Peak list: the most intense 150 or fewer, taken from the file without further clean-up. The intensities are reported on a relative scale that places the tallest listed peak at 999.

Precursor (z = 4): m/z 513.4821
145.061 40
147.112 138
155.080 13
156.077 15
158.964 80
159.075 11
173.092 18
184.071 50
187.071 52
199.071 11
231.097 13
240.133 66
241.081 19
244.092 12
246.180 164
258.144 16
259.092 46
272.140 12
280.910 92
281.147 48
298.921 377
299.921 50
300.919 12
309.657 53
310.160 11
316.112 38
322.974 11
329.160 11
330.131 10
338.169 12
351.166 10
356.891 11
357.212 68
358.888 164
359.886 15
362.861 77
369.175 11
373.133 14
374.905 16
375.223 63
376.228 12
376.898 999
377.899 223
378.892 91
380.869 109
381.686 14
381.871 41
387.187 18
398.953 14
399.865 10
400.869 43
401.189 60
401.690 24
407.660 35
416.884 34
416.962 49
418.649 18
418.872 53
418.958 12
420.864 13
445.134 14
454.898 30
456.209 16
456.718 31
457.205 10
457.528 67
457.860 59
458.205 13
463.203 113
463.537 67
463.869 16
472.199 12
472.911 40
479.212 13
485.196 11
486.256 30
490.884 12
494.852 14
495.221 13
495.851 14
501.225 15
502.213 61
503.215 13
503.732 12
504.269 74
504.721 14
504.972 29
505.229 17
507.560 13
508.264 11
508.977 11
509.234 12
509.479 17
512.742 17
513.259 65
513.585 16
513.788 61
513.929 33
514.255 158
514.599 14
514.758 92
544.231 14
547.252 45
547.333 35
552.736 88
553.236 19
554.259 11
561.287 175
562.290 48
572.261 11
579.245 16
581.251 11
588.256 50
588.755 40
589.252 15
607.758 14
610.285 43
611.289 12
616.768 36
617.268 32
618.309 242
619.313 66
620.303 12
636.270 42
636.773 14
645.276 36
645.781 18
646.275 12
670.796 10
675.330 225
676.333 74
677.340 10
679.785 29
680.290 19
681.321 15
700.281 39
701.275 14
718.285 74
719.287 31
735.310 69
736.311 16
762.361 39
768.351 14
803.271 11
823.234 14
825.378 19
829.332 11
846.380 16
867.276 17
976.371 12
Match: KEEDSEKEEAGGSGGGEEVK [high]
Intensity explained: 36%
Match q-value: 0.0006
Residues whose order the peaks leave open: K1-E2, S5-E6
Marked peaks:
618.309,y6
675.330,y7
561.287,y5
246.180,y2
147.112,y1
552.736,b9 2+
504.269,y4
676.333,y7 M+1
718.285,b6
357.212,y3-H2O
619.313,y6 M+1
240.133,b2-H2O
375.223,y3
502.213,b4
401.189,y9-H2O 2+
309.657,y6 2+
588.256,b10 2+
281.147,y5 2+
562.290,y5 M+1
636.270,b12-H2O 2+
588.755,b10 2+ M+1
700.281,b6-H2O
762.361,y8
316.112,int. GEE
645.276,b12 2+
616.768,b11 2+
617.268,b11 2+ M+1
719.287,b6 M+1
486.256,y4-H2O
679.785,b13-H2O 2+
401.690,y9-H2O 2+ M+1
553.236,b9 2+ M+1
680.290,b13-H2O 2+ M+1
387.187,b3
645.781,b12 2+ M+1
846.380,b7
258.144,b2
579.245,b10-H2O 2+
589.252,b10 2+ M+2
381.686,y8 2+
636.773,b12-H2O 2+ M+1
373.133,int. GGEE
607.758,b11-H2O 2+
503.215,b4 M+1
479.212,b8-H2O 2+
338.169,y7 2+
272.140,y5-H2O 2+
376.228,y3 M+1
244.092,int. GGE
310.160,y6 2+ M+1
508.977,prec-H2O 4+
369.175,b3-H2O
329.160,y7-H2O 2+
677.340,y7 M+2
330.131,int. EEA

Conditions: The sample is from Arabidopsis thaliana. The sample: material: seedling nuclei; time: 10 days old; genotype: DEK3 T313D-GFP (phospho-mimic); treatment: GFP immunoprecipitation; extract: anti-GFP pull-down of cross-linked nuclear extract. Peptides were produced with trypsin as the protease. How were the spectra acquired? On Q Exactive, using HCD.